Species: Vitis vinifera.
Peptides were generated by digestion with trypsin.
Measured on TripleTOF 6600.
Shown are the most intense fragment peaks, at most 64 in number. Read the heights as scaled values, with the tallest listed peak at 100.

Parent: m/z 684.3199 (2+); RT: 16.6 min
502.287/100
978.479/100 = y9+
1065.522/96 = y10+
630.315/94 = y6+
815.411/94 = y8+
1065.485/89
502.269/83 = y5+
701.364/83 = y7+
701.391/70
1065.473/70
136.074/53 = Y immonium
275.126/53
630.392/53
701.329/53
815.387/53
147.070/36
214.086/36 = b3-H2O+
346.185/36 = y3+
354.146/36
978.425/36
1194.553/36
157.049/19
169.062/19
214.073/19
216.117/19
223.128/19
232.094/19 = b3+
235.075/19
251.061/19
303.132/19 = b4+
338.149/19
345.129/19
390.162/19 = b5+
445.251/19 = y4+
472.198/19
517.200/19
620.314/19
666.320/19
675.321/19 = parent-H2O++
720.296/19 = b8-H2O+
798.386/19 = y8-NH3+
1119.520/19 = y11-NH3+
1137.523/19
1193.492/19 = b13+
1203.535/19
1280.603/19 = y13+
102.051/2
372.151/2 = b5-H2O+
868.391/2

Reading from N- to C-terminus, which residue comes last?
R, arginine.

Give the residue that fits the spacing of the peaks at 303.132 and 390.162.
Peak-to-peak difference 87.030; matches serine (S), residue mass 87.032.

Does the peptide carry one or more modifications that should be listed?
No, none.

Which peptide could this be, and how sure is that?
SSGASYNAQGVNGR (very high)

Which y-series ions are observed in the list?
y3, y4, y5, y6, y7, y8, y9, y10 and y13.

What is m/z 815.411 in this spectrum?
Identity of m/z 815.411: y8+ - the last 8 residues (NAQGVNGR), charge 1+.

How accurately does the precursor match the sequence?
Calculated m/z 684.3186 implies an error of +2.0 ppm.

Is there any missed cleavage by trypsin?
None.